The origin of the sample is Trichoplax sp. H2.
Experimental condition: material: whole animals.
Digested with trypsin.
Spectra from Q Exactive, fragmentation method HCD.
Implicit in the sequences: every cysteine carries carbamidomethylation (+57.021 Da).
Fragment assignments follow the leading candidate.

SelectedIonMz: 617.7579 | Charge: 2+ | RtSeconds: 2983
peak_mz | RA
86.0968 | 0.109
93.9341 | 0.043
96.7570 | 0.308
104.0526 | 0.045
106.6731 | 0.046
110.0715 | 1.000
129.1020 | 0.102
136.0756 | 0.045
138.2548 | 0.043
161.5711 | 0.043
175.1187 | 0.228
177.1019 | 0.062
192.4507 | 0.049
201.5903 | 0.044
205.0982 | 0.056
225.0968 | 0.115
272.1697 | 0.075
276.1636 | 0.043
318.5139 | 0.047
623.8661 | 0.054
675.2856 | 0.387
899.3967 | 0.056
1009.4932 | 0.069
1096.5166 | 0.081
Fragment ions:
104.0526	M immonium
110.0715	H immonium
175.1187	y1
177.1019	a2
205.0982	b2
225.0968	int(SH)
675.2856	y5
899.3967	y7
Sequences that fit:
* GFMSHPQCDR [probable, 90%]
Formula: C50H75N17O16S2; Precursor mass error: -0.5 ppm; Cleavages seen: 4 of 9; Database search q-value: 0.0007; Protein match: dihydrofolate reductase (TRIADDRAFT_52382, B3RI81); Neutral mass: 1233.501 Da